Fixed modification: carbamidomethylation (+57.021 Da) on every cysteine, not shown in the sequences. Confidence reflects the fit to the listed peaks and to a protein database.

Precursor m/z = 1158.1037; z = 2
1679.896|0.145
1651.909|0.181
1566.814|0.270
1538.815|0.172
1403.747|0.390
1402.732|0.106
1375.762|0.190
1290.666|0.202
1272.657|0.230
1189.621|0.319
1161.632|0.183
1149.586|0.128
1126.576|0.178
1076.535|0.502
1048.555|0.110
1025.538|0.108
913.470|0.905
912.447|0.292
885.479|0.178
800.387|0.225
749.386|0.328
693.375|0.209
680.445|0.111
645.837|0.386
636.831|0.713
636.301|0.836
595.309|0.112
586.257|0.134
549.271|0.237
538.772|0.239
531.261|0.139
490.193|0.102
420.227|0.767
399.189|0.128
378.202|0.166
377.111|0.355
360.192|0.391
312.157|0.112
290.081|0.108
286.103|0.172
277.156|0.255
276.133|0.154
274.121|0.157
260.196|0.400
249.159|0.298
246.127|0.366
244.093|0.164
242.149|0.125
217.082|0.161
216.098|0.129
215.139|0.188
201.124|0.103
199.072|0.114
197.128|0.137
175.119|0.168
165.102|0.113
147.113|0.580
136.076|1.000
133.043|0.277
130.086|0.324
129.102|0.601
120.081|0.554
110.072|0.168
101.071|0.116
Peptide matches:
1) NEADRTLIYITLYISECLK (very strong)
Mods: only the fixed ones
Formula: C103H167N25O33S
Matched intensity: 88%
Bonds covered: 14 of 18
Species: Homo sapiens
Precursor neutral mass: 2314.193 Da
Order not fixed by the main ion series: N1-E2, A3-R5, T6-L7
Peak assignments:
  129.102 y1-H2O+
  130.086 y1-NH3+
  133.043 imm C(cam)
  136.076 imm Y
  147.113 y1+
  197.128 TL-H2O internal
  199.072 SE-H2O internal
  201.124 IS internal
  215.139 TL internal
  216.098 a2+
  217.082 SE internal
  244.093 b2+
  246.127 CL-CO internal
  249.159 IY-CO internal
  260.196 y2+
  274.121 CL internal
  277.156 IY internal
  290.081 EC internal
  360.192 YIT-H2O internal
  377.111 SEC internal
  378.202 YIT internal
  420.227 y3+
  490.193 ISEC internal
  531.261 y4-H2O+
  538.772 b9++
  549.271 y4+
  586.257 b5+
  595.309 b10++
  636.301 y5+
  636.831 b11-H2O++
  645.837 b11++
  693.375 b12-H2O++
  749.386 y6+
  800.387 b7+
  885.479 a8+
  912.447 y7+
  913.470 b8+
  1025.538 y8+
  1076.535 b9+
  1126.576 y9+
  1149.586 parent-NH3++
  1161.632 a10+
  1189.621 b10+
  1272.657 b11-H2O+
  1290.666 b11+
  1375.762 a12+
  1402.732 y11+
  1403.747 b12+
  1538.815 a13+
  1566.814 b13+
  1651.909 a14+
  1679.896 b14+

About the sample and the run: The specimen is from Homo sapiens. Sample details: material: peripheral blood mononuclear cells; treatment: untreated control; extract: nuclear proteins; method: Q Exactive LC-MS/MS. Digestion: trypsin. Fragmentation by HCD.